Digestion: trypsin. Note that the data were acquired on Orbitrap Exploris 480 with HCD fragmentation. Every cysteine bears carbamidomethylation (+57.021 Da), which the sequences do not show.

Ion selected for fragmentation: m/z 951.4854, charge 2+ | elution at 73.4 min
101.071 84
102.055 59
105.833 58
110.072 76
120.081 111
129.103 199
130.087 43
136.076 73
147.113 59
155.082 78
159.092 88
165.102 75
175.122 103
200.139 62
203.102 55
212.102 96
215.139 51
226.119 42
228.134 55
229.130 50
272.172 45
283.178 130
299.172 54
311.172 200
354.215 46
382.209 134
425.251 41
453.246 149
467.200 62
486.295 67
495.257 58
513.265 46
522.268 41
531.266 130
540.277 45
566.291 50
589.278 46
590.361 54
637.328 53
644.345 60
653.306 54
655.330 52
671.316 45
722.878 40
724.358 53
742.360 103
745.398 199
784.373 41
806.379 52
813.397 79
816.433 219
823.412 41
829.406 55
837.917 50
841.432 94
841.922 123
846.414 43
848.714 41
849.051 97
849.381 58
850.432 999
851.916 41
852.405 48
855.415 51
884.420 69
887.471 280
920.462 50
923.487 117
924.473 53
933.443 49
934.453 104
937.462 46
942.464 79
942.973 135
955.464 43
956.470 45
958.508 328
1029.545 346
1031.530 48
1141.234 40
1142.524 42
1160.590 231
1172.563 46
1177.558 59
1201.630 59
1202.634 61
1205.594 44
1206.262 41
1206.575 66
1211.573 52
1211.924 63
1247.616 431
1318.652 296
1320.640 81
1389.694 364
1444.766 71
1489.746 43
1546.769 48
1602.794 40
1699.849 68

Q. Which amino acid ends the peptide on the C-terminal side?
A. R, arginine.

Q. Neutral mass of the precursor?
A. Subtract 1.00728 from the m/z and multiply the result by 2: 1900.956 Da.

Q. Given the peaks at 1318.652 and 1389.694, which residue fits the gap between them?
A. A residue mass of 71.037, that of alanine (A), matches the observed gap of 71.042.

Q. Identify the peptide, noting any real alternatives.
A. {"TTPGGVAASMAAAATLNQNR": "99%"}

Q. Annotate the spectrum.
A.
175.122	y1
531.266	y4
644.345	y5
745.398	y6
816.433	y7
887.471	y8
958.508	y9
1029.545	y10
1160.590	y11
1247.616	y12
1318.652	y13
1389.694	y14
1602.794	y17
1699.849	y18
850.432	y18^2
203.102	b2
513.265	b6
841.432	y18-18^2
841.922	y18-17^2
495.257	b6-18
566.291	b7-18
637.328	b8-18
724.358	b9-18
855.415	b10-18
942.464	precursor-18^2
942.973	precursor-17^2
155.082	int PG
200.139	int LN-28
212.102	int PGG
215.139	int TL
228.134	int LN
299.172	int GVAA
311.172	int PGGV
382.209	int PGGVA
453.246	int PGGVAA
101.071	immonium Q